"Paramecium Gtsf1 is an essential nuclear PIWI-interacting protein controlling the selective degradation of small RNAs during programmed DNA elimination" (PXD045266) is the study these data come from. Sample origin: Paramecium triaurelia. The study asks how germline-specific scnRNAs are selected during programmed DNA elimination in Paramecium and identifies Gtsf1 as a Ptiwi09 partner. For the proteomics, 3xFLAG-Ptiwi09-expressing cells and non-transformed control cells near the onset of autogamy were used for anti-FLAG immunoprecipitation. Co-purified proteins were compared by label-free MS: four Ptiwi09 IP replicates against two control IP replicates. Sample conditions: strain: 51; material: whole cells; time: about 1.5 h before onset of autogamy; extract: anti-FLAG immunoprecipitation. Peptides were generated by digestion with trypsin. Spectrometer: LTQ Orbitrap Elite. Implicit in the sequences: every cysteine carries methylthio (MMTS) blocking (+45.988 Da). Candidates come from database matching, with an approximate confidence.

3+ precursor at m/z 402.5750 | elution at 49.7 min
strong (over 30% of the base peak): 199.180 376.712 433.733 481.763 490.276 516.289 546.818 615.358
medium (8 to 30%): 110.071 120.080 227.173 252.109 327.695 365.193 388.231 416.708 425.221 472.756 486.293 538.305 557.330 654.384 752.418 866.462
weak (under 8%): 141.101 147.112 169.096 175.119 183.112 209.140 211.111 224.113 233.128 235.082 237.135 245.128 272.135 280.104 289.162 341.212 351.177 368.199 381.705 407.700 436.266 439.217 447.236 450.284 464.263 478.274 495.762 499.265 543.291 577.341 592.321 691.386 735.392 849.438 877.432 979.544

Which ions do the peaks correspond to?
imm H (110.071), y1+ (175.119), a2+ (199.180), internal HV-CO (209.140), internal NH-CO (224.113), b2+ (227.173), internal HV (237.135), internal NH (252.109), y2-NH3+ (272.135), y2+ (289.162), internal NHV (351.177), internal INH (365.193), y6-NH3++ (368.199), y6++ (376.712), y3+ (388.231), y7-NH3++ (425.221), y7++ (433.733), internal INHV (464.263), y8-NH3++ (481.763), y8++ (490.276), y4-NH3+ (499.265), y4+ (516.289), y9-NH3++ (538.305), y9++ (546.818), y5+ (615.358), y6-NH3+ (735.392), y6+ (752.418), y7-NH3+ (849.438), y7+ (866.462), y8+ (979.544)

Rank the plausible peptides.
LIINHVQVNR [very strong]

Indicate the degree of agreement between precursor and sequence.
Taking 402.5753 as the calculated m/z, the error equals -0.7 ppm.

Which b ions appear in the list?
b2.

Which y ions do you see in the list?
y1, y2, y3, y4, y5, y6, y7, y8 and y9.